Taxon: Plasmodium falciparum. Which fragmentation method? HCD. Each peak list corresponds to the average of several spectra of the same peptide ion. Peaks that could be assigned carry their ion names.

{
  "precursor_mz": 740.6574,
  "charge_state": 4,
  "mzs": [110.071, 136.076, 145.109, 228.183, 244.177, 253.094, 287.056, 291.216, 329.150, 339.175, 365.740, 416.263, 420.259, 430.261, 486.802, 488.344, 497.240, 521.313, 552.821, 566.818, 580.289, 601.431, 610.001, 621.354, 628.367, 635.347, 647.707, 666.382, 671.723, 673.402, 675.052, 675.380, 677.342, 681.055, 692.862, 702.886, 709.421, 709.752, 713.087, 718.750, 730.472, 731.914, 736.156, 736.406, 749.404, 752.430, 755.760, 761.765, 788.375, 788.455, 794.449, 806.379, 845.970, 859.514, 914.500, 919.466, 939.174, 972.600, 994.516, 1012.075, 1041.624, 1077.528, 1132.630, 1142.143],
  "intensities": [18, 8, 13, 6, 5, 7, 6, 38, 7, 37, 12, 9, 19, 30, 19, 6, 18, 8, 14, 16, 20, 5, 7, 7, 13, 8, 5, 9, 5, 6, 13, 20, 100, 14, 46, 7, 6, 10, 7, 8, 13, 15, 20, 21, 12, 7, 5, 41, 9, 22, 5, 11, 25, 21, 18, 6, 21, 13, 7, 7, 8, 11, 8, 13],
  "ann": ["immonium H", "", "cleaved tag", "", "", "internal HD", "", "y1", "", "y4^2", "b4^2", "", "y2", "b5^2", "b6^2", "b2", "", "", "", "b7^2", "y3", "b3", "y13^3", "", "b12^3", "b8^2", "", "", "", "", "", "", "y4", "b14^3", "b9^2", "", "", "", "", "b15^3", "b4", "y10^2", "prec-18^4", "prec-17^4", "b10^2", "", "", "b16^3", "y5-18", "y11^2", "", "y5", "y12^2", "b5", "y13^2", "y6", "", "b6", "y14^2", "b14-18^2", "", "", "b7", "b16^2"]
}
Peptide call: (itraq4)-AK(itraq4)LEELC(cam)HDLLK(itraq4)GTIEPC(cam)EK(itraq4)
Confidence: near certain, 99%
Modified residues: an iTRAQ 4-plex tag on the N-terminus, an iTRAQ 4-plex tag on K2, carbamidomethylation on C7, an iTRAQ 4-plex tag on K12, carbamidomethylation on C18 and an iTRAQ 4-plex tag on K20
Molecular formula: C118[13C]12H219N31[15N]4O38S2
Monoisotopic mass: 2958.6006 Da
Matched intensity: 75%
Residues whose order the peaks leave open: A1-K2, L11-K12, G13-T14